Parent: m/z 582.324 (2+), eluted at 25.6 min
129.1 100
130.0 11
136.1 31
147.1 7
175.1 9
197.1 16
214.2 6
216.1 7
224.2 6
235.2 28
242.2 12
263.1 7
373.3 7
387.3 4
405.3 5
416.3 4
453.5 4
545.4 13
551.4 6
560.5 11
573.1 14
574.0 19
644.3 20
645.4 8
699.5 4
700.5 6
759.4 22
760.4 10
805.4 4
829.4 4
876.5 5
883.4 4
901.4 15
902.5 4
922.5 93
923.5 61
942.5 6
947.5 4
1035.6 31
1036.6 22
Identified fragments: 136.1 [Y immonium], 175.1 [y1], 214.2 [a2], 224.2 [b2-H2O], 242.2 [b2], 387.3 [b3-H2O], 405.3 [b3], 416.3 [y3], 545.4 [y4], 644.3 [y5], 645.4 [y5 13C], 759.4 [y6], 760.4 [y6 13C], 876.5 [b7], 922.5 [y7], 923.5 [y7 13C], 1035.6 [y8], 1036.6 [y8 13C]
Top hit: KIYDVEQLR
Reliability: 0.99
Modified residues: none; Elemental formula: C52H86N14O16; Calculated monoisotopic mass: 1162.6346 Da; Intensity explained: 56%; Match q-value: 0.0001; Protein: Ras GTPase-activating-like protein IQGAP3 (IQGAP3, Q86VI3); Residues whose order the peaks leave open: none

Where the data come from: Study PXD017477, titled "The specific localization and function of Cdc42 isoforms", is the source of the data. Organism of origin: Homo sapiens. Protease used: trypsin. The instrument in this experiment was Orbitrap Fusion; ions were fragmented by HCD. Fragment tolerance: 0.5 m/z.